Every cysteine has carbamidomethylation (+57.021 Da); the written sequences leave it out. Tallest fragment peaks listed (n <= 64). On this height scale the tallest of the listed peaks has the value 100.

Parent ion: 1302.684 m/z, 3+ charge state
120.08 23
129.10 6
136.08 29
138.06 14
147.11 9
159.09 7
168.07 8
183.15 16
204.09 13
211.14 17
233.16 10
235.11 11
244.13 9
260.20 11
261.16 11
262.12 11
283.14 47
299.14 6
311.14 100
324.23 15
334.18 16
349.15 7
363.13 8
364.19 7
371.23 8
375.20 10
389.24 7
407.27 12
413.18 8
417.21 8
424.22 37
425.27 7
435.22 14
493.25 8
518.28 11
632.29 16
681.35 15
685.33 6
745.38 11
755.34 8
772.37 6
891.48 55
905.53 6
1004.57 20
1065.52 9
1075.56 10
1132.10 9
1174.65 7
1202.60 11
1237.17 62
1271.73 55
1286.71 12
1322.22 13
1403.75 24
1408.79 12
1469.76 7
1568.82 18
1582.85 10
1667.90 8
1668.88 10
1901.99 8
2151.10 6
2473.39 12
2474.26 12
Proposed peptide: YFIFNSQTVYAVPILTFSFVCHPAVLPIYEELK (confidence 0.99)
Modified residues: only the fixed ones
Molecular formula: C190H277N39O48S
Explained intensity: 80%
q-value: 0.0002
Species: Mus musculus
Stretches of unproven order: Y1-F2, F4-N5, Q7-V9, P13-I14, T16-F17, S18-F19, P23-V25, P27-I28
Assignments: 120.08 imm F, 129.10 y1-H2O, 136.08 imm Y, 147.11 y1, 183.15 PI-CO internal, 211.14 PI internal, 233.16 FI-CO internal, 235.11 YA internal, 260.20 y2, 261.16 FI internal, 262.12 FN internal, 283.14 a2, 311.14 b2, 324.23 PIL internal, 334.18 VYA internal, 349.15 FNS internal, 364.19 TVY internal, 371.23 y3-H2O, 375.20 IFN internal, 389.24 y3, 424.22 b3, 435.22 TVYA internal, 518.28 y4, 632.29 PIYEE internal, 681.35 y5, 685.33 b5, 745.38 PIYEEL internal, 755.34 b6-NH3, 772.37 b6, 891.48 y7, 1004.57 y8, 1075.56 y18++, 1132.10 y19++, 1237.17 y21++, 1271.73 y11, 1286.71 y22++, 1322.22 y23++, 1403.75 y24++, 1408.79 y12, 1568.82 y13, 1667.90 y14, 1901.99 y16

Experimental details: The study covers Homo sapiens and Mus musculus. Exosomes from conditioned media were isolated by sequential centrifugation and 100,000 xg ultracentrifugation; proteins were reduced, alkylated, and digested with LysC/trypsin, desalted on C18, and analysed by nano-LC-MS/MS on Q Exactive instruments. Conditions of this sample: strain: AsPC-1 (pancreatic cancer cell line); material: exosomes from cell culture supernatant; extract: sequential ultracentrifugation, tryptic digest. Digestion: trypsin. For these spectra the fragmentation method was HCD.